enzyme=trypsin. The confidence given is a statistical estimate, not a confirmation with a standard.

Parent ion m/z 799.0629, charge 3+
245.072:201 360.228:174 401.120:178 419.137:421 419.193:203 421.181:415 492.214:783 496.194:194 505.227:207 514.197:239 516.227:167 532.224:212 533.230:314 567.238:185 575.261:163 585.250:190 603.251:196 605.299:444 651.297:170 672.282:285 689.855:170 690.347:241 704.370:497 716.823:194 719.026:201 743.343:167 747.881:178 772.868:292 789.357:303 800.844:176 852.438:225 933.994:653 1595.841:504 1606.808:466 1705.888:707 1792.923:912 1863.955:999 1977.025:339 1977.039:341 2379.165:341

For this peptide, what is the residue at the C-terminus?
Lysine, i.e. K.

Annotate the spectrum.
360.228 is int LFV; 401.120 is b4-H2O; 419.137 is b4; 421.181 is y3; 492.214 is y4; 532.224 is b5; 575.261 is a6; 585.250 is b6-H2O; 603.251 is b6; 605.299 is y5; 672.282 is b7-H2O; 689.855 is y12++; 704.370 is y6; 772.868 is b15++; 789.357 is b8; 1606.808 is y14; 1705.888 is y15; 1792.923 is y16; 1863.955 is y17; 1977.039 is y18

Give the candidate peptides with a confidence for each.
1) SSDELASVLDGKDNLFVIAC(cam)NK - 0.99

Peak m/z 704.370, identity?
For m/z 704.370, the assignment is y6: the last 6 residues (VIACNK), charge 1+.

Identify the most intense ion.
The identity of the m/z 1863.955 peak is y17: the last 17 residues (ASVLDGKDNLFVIACNK), charge 1+.

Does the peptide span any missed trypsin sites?
Yes, 1: after K12.